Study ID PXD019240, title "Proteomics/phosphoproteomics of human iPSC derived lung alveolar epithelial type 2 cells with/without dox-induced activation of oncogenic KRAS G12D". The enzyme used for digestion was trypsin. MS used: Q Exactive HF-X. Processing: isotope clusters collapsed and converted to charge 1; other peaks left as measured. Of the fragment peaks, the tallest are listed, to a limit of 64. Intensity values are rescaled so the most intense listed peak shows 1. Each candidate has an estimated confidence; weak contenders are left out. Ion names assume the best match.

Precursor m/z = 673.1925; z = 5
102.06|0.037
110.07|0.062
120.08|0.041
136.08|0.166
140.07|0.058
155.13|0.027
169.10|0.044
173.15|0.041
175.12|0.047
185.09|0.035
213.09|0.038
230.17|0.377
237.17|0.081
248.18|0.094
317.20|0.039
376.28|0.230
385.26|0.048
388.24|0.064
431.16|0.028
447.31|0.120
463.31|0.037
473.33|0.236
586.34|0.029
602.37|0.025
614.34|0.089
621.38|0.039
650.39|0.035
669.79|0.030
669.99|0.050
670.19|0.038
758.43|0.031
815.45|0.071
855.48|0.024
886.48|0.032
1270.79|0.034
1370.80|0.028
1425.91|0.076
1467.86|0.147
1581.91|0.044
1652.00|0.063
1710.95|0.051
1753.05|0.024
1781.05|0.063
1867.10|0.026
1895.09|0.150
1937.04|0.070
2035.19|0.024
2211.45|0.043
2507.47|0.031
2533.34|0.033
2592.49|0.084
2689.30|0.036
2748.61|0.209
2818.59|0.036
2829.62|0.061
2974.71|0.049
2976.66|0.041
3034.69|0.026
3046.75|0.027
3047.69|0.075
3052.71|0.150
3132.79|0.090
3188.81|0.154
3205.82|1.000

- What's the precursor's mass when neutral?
  A neutral mass of 3360.926 Da follows from (m/z − 1.00728) × 5.

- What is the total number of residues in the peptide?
  Residues: 21.

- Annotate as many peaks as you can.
  tag ion 230.17; y1 376.28; y17 2748.61; b11 1895.09; y10 1467.86; b4 614.34; b7 1425.91; y14 1937.04; b2 388.24; b9 1652.00; b10 1781.05; y12 1710.95; precursor-NH3^5 M+1 669.99; y19 2974.71; y11 1581.91; immonium F 120.08; y4 621.38; b1 317.20; precursor-NH3^5 M+2 670.19; y2 463.31; immonium E 102.06; y8++ 650.39; b15 2507.47; precursor-NH3^5 669.79; a4 586.34; y9 1370.80; a11 1867.10; a10 1753.05; y6 855.48

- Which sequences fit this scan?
  - [TMT6plex]-SAPEPK[TMT6plex]K[TMT6plex]PEENPASK[TMT6plex]FSSASK[TMT6plex] | 99%

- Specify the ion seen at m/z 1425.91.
  m/z 1425.91 represents b7, namely the first 7 residues (SAPEPKK), charge 1+.

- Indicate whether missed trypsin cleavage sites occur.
  Yes; the enzyme missed 2, after K6 and K15.

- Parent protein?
  Eukaryotic translation initiation factor 4B (EIF4B, P23588), residues 572 to 592.